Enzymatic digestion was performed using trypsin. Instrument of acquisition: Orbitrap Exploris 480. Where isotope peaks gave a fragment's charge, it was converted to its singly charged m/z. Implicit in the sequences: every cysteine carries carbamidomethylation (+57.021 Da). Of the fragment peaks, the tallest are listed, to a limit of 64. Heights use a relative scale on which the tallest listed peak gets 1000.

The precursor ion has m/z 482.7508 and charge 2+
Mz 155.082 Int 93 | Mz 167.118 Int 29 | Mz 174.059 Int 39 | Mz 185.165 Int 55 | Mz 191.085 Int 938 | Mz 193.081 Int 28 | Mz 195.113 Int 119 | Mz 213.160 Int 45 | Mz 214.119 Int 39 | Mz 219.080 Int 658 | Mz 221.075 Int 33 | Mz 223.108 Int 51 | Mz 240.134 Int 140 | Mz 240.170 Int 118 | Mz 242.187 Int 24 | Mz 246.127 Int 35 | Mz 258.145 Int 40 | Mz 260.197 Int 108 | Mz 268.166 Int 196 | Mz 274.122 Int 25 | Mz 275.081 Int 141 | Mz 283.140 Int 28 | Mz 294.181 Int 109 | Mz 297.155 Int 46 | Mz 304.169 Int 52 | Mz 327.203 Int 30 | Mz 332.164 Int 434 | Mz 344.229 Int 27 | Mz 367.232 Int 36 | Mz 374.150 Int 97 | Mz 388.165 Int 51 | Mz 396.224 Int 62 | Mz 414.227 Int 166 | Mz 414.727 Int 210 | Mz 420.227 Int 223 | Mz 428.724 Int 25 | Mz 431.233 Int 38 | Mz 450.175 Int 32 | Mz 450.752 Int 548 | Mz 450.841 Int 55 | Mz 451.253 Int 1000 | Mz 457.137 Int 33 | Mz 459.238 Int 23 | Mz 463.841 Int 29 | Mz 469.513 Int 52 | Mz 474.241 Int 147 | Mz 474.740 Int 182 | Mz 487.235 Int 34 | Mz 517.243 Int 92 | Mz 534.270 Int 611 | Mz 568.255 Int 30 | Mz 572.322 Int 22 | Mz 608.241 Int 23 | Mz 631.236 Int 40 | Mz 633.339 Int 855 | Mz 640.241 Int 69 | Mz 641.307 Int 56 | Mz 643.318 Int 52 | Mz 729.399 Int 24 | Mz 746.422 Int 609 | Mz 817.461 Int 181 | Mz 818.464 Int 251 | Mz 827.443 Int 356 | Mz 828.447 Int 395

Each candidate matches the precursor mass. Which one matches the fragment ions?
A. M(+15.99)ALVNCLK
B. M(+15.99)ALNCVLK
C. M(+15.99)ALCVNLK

Candidate A.

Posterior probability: 99%
Ions assigned: b(2)-CH4SO at 155.082 | LV-CO internal at 185.165 | a(2) at 191.085 | LV internal at 213.160 | VN internal at 214.119 | b(2) at 219.080 | y(2)-H2O at 242.187 | CL-CO internal at 246.127 | y(2) at 260.197 | b(3)-CH4SO at 268.166 | CL internal at 274.122 | NC internal at 275.081 | a(3) at 304.169 | LVN internal at 327.203 | b(3) at 332.164 | b(4)-CH4SO at 367.232 | VNC internal at 374.150 | NCL internal at 388.165 | y(3) at 420.227 | b(4) at 431.233 | prec-CH4SO++ at 450.752 | prec-NH3++ at 474.241 | LVNC internal at 487.235 | y(4)-NH3 at 517.243 | y(4) at 534.270 | y(5) at 633.339 | b(6)-CH4SO at 641.307 | y(6)-NH3 at 729.399 | y(6) at 746.422 | y(7) at 817.461